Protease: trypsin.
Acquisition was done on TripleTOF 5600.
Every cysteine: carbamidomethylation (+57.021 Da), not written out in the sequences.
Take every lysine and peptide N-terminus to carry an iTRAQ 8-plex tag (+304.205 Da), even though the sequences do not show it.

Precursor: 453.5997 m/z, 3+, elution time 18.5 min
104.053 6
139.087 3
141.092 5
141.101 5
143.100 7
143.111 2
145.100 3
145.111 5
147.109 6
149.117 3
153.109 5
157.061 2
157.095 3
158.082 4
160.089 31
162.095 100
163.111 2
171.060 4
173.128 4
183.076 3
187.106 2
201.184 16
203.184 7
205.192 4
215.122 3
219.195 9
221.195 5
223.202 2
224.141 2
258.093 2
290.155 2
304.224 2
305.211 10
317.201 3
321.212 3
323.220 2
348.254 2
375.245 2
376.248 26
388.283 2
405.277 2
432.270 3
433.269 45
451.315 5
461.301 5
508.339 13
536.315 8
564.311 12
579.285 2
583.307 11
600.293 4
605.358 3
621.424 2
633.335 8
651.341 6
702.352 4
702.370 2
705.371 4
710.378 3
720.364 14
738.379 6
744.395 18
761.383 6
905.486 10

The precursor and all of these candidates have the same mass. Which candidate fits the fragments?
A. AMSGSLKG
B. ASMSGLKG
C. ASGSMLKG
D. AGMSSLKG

D, peptide AGMSSLKG.

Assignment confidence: confident, 99%
Explained peaks:
508.339 y2
621.424 y3
376.248 b1
433.269 b2
564.311 b3
651.341 b4
738.379 b5
633.335 b4-H2O
720.364 b5-H2O
348.254 a1
405.277 a2
536.315 a3
710.378 a5
104.053 immonium M
305.211 intact tag